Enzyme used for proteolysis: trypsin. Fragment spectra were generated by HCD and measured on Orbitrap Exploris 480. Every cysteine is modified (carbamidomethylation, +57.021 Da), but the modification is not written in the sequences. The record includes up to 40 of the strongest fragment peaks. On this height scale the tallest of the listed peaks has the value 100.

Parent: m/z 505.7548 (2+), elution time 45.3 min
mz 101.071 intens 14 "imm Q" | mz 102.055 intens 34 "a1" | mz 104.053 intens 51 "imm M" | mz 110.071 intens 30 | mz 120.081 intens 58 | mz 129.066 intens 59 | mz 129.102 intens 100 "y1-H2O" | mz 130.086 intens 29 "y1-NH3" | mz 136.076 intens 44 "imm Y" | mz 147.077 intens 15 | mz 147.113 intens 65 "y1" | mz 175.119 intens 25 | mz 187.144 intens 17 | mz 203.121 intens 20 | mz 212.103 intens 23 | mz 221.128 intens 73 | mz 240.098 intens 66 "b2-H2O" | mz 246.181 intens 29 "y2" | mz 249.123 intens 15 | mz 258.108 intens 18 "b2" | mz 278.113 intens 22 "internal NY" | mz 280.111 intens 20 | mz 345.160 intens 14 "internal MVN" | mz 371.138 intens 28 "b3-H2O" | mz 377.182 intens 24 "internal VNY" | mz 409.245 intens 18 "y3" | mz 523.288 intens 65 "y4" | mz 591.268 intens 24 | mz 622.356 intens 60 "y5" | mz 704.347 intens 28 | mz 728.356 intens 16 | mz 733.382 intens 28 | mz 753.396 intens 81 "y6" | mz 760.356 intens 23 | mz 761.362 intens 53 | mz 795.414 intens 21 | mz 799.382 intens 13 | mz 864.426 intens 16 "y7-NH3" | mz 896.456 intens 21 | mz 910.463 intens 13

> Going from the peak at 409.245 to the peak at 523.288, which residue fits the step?
The separation is 114.043, consistent with asparagine (N) at residue mass 114.043.

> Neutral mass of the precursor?
(m/z − 1.00728) × 2 = 1009.495 Da.

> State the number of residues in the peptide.
Peptide length = 8 residues.

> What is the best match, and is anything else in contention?
  EQMVNYVK	0.99

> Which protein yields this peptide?
Amidophosphoribosyltransferase (BT_0555, Q8AAB0, Bacteroides thetaiotaomicron), residues 542 to 549; number of other genes with the same peptide: 14.